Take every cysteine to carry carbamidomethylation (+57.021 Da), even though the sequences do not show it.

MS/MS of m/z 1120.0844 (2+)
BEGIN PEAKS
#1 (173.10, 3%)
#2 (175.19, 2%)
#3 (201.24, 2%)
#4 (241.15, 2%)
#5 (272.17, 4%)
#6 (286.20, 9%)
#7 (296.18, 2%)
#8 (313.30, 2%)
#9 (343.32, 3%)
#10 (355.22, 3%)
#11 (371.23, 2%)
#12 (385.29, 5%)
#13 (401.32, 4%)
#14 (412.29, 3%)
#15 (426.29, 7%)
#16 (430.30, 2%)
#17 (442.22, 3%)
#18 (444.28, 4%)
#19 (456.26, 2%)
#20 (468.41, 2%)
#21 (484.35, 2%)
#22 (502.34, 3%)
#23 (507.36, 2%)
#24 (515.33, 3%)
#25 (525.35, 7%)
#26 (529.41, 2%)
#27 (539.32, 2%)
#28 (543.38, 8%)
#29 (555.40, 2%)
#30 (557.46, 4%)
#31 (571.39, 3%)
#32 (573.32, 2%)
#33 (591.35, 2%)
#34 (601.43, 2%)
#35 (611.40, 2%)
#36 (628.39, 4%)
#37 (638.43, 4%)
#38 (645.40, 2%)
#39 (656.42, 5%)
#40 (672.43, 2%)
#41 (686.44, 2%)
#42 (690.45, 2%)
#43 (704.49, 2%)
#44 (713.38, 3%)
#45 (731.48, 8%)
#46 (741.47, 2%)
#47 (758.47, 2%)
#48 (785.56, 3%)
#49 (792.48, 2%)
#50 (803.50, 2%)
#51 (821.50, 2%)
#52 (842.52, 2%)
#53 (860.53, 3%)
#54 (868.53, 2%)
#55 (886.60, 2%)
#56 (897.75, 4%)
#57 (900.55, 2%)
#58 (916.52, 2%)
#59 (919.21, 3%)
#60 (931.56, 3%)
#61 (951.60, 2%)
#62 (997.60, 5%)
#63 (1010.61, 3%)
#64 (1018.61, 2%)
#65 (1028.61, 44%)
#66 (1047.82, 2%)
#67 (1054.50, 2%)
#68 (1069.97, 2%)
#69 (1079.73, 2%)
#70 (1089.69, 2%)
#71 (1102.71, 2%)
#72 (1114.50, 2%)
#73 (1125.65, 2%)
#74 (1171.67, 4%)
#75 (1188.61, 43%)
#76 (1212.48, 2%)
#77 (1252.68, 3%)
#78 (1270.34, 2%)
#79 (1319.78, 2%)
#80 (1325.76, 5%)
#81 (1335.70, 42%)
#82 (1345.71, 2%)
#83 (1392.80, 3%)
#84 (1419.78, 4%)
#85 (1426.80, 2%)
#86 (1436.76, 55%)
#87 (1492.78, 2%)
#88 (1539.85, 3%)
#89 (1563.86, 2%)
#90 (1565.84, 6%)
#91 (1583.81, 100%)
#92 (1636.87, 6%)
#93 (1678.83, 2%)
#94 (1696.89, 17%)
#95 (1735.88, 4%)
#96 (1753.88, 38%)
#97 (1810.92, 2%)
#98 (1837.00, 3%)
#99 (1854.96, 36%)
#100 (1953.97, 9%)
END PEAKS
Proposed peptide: TAIVTGIFTFCPAECGILLR
Estimated probability: 99%
Molecular formula: C101H163N25O28S2
Cleavages seen: 16 of 19
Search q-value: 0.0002
Order not shown by the fragments: T1-A2, G16-I17
What each peak is: 173.10 b2+; 175.19 y1+; 286.20 b3+; 385.29 b4+; 401.32 y3+; 468.41 b5-H2O+; 515.33 a6+; 525.35 b6-H2O+; 543.38 b6+; 571.39 y5+; 628.39 a7+; 638.43 b7-H2O+; 656.42 b7+; 713.38 y6-H2O+; 731.48 y6+; 785.56 b8-H2O+; 803.50 b8+; 842.52 y7-H2O+; 860.53 y7+; 886.60 b9-H2O+; 931.56 y8+; 1010.61 y9-H2O+; 1028.61 y9+; 1171.67 y10-NH3+; 1188.61 y10+; 1335.70 y11+; 1419.78 y12-NH3+; 1436.76 y12+; 1565.84 y13-H2O+; 1583.81 y13+; 1678.83 y14-H2O+; 1696.89 y14+; 1735.88 y15-H2O+; 1753.88 y15+; 1810.92 a17+; 1837.00 y16-H2O+; 1854.96 y16+; 1953.97 y17+

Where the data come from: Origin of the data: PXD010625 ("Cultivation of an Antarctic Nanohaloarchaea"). Sample conditions: run type: fraction series; organism: Candidatus Nanohaloarchaeum antarcticus with Halorubrum lacusprofundi (enrichment co-culture); material: cells (whole cell protein extract); extract: SDS-PAGE gel slice, in-gel trypsin digest; fraction: gel slice below 52 kDa. Proteins were subjected to digestion with trypsin. Data acquired on Orbitrap Fusion Lumos. MS2 resolution: low (0.5 m/z tolerance).